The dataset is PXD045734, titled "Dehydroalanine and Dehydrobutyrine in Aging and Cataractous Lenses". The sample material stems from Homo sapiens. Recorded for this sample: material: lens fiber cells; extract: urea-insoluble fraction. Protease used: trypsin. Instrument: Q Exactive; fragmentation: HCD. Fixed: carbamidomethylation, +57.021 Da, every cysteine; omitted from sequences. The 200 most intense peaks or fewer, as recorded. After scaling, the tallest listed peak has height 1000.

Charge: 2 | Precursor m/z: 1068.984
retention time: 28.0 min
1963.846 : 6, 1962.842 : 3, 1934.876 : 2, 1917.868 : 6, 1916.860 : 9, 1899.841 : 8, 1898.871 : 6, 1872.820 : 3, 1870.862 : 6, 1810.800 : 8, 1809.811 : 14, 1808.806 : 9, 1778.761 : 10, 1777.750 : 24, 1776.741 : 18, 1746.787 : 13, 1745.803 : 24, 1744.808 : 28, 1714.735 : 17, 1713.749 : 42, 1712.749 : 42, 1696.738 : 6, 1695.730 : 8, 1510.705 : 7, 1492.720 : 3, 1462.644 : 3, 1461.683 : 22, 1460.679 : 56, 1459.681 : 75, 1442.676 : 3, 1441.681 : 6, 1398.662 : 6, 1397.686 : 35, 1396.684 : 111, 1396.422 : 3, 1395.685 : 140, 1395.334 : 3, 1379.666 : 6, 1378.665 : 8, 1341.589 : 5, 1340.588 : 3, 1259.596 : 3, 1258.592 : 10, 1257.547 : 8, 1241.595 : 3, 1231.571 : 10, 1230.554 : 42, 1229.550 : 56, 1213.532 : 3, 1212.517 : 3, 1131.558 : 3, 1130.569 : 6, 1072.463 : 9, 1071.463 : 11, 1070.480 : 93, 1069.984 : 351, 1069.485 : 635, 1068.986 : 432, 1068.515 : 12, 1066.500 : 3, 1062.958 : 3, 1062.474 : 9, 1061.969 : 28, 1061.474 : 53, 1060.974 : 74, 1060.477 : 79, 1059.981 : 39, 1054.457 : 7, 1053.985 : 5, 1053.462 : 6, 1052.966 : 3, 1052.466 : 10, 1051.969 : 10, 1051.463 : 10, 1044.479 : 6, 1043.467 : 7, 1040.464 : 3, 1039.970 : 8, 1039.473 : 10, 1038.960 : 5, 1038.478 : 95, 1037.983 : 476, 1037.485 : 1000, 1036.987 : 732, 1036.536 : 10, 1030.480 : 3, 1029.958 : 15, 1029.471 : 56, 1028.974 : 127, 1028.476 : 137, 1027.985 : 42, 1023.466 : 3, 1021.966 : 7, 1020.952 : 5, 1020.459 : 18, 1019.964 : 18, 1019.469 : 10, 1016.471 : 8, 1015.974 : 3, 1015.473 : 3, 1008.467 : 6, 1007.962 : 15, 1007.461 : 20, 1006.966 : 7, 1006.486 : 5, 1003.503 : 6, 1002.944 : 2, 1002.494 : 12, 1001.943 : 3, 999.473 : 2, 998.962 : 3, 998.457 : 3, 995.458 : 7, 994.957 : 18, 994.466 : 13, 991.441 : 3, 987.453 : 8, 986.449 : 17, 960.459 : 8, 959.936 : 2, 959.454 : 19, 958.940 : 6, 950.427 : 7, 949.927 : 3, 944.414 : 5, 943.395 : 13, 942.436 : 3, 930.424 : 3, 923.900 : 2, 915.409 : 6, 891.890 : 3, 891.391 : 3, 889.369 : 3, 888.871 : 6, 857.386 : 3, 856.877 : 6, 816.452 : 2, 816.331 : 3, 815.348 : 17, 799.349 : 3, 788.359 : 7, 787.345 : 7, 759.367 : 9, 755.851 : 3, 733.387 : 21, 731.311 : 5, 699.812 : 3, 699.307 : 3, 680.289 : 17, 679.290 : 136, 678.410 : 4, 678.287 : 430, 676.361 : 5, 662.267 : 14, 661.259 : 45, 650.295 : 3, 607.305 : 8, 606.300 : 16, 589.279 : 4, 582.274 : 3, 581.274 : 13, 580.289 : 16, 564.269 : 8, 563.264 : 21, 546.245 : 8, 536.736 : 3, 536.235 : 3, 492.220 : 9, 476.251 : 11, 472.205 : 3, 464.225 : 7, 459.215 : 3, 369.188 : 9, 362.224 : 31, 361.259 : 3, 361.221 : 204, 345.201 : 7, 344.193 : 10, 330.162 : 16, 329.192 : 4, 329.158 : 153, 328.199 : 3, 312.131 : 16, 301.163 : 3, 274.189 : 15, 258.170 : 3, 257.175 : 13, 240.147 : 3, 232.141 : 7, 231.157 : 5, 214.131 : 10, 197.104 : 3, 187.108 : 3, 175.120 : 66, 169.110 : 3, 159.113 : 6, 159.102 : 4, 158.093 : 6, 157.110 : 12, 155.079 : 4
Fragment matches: 1037.49 prec-64^2+i, 1036.99 prec-64^2, 1069.49 prec^2+i, 1037.98 prec-64^2+2i, 1068.99 prec^2, 678.29 b6, 1069.98 prec^2+2i, 361.22 y3, 329.16 b3, 1395.69 y12-64, 679.29 b6+i, 1396.68 y12-64+i, 1038.48 prec-64^2+3i, 1070.48 prec^2+3i, 1060.48 prec-17^2, 1459.68 y12, 1060.97 prec-17^2+i, 175.12 y1, 1229.55 a10, 1460.68 y12+i, 1061.47 prec-17^2+2i, 661.26 b6-17, 1713.75 b15-64+i, 1230.55 a10+i, 1712.75 b15-64, 1059.98 prec-18^2, 1397.69 y12-64+2i, 362.22 y3+i, 1744.81 y15-64, 1061.97 prec-17^2+3i, 1777.75 b15+i, 1745.80 y15-64+i, 1461.68 y12+2i, 563.26 b5, 733.39 y7, 1776.74 b15, 815.35 b7, 680.29 b6+2i, 330.16 b3+i, 312.13 b3-17, 274.19 y2, 662.27 b6-17+i, 1809.81 y15+i, 157.11 y1-18, 476.25 y4, 1071.46 b9, 214.13 b2, 344.19 y3-17, 1778.76 b15+2i, 1808.81 y15, 492.22 b4, 1072.46 b9+i, 1916.86 y17-64, 1810.80 y15+2i, 564.27 b5+i, 1257.55 b10, 1043.47 a9, 464.23 a4, 1510.71 y13-64, 158.09 y1-17, 1130.57 y10-64, 1044.48 a9+i, 888.87 b15^2, 1917.87 y17-64+i, 1963.85 y17-17, 159.11 internal-SV-28, 1441.68 y12-18, 731.31 b12^2, 1341.59 b11-64+i, 676.36 y6, 1962.84 b17, 187.11 internal-SV, 1340.59 b11-64, 301.16 a3, 1066.50 y9, 536.74 b9^2+i, 889.37 b15^2+i, 197.10 b2-17, 536.24 b9^2, 1442.68 y12-18+i, 650.30 a6
Potential peptides:
- RGDYADHQQWM[Oxidation]GLSDSVR (confidence 0.99)
Molecular formula: C89H133N29O31S
Monoisotopic mass: 2135.9443 Da
Protein match: Gamma-crystallin D (CRYGD, P07320)
Position in protein: 60-77
Species: Homo sapiens